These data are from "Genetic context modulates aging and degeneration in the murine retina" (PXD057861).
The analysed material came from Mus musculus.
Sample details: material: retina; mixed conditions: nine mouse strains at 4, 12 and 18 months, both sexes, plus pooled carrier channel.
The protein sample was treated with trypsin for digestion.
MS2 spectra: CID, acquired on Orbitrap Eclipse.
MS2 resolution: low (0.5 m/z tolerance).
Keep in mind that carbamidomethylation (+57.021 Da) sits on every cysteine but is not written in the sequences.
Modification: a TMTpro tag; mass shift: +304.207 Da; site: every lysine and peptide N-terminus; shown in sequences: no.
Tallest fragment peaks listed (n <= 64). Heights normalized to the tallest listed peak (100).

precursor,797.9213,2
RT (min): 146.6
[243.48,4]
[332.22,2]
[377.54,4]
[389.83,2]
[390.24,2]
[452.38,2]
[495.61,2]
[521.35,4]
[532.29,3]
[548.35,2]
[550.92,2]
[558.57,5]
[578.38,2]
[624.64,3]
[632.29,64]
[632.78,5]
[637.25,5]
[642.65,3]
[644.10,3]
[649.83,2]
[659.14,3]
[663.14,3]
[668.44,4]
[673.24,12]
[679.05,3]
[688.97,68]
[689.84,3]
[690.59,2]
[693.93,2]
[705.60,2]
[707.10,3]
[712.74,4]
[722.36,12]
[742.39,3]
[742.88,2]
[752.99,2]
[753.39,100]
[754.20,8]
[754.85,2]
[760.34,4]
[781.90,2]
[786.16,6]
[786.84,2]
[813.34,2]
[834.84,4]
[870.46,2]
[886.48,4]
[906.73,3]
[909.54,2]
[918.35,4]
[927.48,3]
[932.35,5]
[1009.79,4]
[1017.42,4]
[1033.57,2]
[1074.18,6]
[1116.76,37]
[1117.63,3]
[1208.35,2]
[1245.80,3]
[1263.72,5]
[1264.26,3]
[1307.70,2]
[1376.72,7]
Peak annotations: 332.22 [y3]; 668.44 [b3]; 870.46 [b5]; 927.48 [y8]; 1017.42 [b6]; 1116.76 [b7]; 1117.63 [b7+i]; 1245.80 [b8-H2O]; 1263.72 [b8]; 1376.72 [b9]
Best candidate: SIYSDFVFLEA
Probability: 0.90
Modifications: only the fixed ones
Calculated mass: 1593.8251 Da
Precursor error: +1.8 ppm
Intensity explained: 14%
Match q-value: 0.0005
Source protein: NADH dehydrogenase [ubiquinone] 1 alpha subcomplex subunit 10, mitochondrial (Ndufa10, Q99LC3)
Neutral mass: 1593.828 Da